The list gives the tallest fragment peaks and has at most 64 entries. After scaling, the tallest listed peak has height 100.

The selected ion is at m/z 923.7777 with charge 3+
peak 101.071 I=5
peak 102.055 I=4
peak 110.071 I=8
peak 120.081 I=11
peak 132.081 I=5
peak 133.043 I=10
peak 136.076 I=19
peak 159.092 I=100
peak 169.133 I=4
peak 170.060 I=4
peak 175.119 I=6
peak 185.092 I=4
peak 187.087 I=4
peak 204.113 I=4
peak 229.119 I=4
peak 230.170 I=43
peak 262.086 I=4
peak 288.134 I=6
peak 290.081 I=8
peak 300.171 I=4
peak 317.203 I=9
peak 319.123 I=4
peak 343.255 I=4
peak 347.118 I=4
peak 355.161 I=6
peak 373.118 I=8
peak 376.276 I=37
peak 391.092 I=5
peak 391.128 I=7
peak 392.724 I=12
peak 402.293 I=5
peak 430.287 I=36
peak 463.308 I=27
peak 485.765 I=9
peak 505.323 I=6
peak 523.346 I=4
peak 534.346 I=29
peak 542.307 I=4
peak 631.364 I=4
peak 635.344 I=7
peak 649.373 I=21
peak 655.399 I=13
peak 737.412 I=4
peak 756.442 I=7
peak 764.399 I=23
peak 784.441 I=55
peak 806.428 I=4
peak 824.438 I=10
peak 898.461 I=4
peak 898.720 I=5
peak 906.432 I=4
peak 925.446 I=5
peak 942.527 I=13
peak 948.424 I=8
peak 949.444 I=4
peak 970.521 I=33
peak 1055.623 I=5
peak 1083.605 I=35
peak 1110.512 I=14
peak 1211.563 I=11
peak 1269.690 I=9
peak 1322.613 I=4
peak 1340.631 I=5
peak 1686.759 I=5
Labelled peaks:
101.07: immonium Q
102.06: immonium E
133.04: immonium C(cam)
159.09: immonium W
230.17: tag ion
262.09: C[+57.0215]E-28 internal
288.13: TW internal
290.08: C[+57.0215]E internal
300.17: WL internal
317.20: b1
319.12: WC[+57.0215]-28 internal
347.12: WC[+57.0215] internal
355.16: PQE internal
373.12: C[+57.0215]ET-18 internal
376.28: y1
391.09: C[+57.0215]DD internal
391.13: C[+57.0215]ET internal
402.29: a2
430.29: b2
463.31: y2
534.35: y3
631.36: y4-18
649.37: y4
655.40: b4
756.44: a5
764.40: y5
784.44: b5
942.53: a6
970.52: b6
1083.61: b7
1110.51: y7
1211.56: y8
1269.69: b8
Call: [+229.1629]-SLPQEWLWC[+57.0215]ETWC[+57.0215]DDASK[+229.1629] - 0.99
Formula: C118[13C]8H183N27[15N]2O37S2
Theoretical neutral mass: 2768.2980 Da
Mass error: +4.8 ppm
Share of listed intensity explained: 76%

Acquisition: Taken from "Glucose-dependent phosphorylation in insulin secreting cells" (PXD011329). The sample material stems from Rattus norvegicus. Conditions of this sample: strain: INS-1E; material: cell lysate; medium: Krebs-Ringer bicarbonate HEPES buffer; extract: TiO2 phosphopeptide-enriched; multiplexed conditions: high glucose 16.7 mM and low glucose 2.5 mM at 5, 30 and 60 min. Digested with trypsin. Instrument used: LTQ Orbitrap Elite.